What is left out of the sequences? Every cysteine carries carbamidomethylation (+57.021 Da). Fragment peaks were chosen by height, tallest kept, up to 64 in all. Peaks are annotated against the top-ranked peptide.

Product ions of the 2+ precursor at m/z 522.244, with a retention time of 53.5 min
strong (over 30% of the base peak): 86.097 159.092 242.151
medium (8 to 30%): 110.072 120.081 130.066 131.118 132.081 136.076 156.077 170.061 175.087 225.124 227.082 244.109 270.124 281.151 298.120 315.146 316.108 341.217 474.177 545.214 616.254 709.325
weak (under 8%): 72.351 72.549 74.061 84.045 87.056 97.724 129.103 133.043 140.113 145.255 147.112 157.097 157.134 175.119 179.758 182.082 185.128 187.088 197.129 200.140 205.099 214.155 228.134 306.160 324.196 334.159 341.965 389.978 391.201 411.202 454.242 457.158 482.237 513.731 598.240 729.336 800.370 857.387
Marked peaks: 74.061 is Imm-T; 86.097 is Imm-L/I; 110.072 is Imm-H; 133.043 is Imm-C(cam); 156.077 is y(1); 157.134 is internal AL-CO; 159.092 is Imm-W; 185.128 is internal AL; 242.151 is internal GAL; 244.109 is b(2); 315.146 is b(3); 316.108 is y(2); 474.177 is y(4); 513.731 is p-NH3^2; 545.214 is y(5); 598.240 is y(6)-H2O; 616.254 is y(6); 729.336 is y(7); 800.370 is y(8); 857.387 is y(9)
Ranked matches:
1) WGALAAGTCH 0.99
Theoretical neutral mass: 1042.4654 Da | Bonds covered: 8 of 9 | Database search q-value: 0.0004 | Protein: Lethal giant larvae homologue 2 domain-containing protein (NEMVEDRAFT_v1g85009, A7RKR7) | Location: 598-607 | Protein's organism: Nematostella vectensis | Observed mass: 1042.473 Da

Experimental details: Derived from Nematostella vectensis. The sample: material: whole polyps (3 females pooled); strain: North Carolina population; treatment: control (20 °C, normal conditions). Cleaved with trypsin. The spectra come from Q Exactive, and fragmentation was by HCD.